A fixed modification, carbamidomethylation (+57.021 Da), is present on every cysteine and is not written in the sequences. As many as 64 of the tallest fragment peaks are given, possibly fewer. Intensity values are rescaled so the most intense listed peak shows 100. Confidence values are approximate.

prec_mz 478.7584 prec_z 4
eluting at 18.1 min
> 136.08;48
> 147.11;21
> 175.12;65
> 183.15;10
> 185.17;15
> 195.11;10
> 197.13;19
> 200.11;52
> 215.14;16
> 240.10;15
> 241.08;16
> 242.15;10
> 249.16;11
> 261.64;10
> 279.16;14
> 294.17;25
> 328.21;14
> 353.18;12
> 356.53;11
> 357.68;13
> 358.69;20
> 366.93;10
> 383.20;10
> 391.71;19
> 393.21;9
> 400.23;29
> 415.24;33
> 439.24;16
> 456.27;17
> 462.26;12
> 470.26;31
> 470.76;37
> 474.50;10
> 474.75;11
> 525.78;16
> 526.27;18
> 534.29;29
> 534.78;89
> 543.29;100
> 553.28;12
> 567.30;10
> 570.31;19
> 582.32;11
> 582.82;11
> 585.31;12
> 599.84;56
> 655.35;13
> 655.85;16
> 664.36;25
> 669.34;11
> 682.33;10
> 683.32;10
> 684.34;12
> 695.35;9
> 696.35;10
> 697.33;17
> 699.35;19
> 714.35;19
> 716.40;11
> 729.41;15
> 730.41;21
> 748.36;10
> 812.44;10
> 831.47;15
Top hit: [Carbamyl]-RKQEELQQLEQQRR [99%]
Elemental formula: C77H134N30O27 | Theoretical neutral mass: 1911.0035 Da | Precursor mass error: +0.5 ppm | Bonds covered: 10 of 13 | Organism: Homo sapiens | Observed mass: 1911.004 Da | Residues whose order the peaks leave open: Q11-R13
Annotated peaks:
ion	m/z
y1	175.12
b1	200.11
int LQ	242.15
y4^2	294.17
b2	328.21
b5^2	357.68
y5^2	358.69
y9^3	400.23
y6^2	415.24
b3-17	439.24
b3	456.27
y7-18^2	470.26
y7-17^2	470.76
p-17^4	474.50
p-17^4 isotope	474.75
y8-18^2	534.29
y8-17^2	534.78
y8^2	543.29
b4-18	567.30
y4-17	570.31
b4	585.31
y9^2	599.84
y10-18^2	655.35
y10-17^2	655.85
y10^2	664.36
b5-17	697.33
y5-17	699.35
b5	714.35
y6-17	812.44

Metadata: Species sampled: Homo sapiens. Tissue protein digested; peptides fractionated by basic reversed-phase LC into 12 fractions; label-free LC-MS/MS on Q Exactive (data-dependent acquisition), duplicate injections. Sample details: material: lung tissue; clinical group: lung squamous cell carcinoma tumor; method: label-free LC-MS/MS, Q Exactive, basic reversed-phase fractionation; fraction: bRPLC fraction 03. Proteolysis was carried out with trypsin. Spectra were acquired by HCD fragmentation.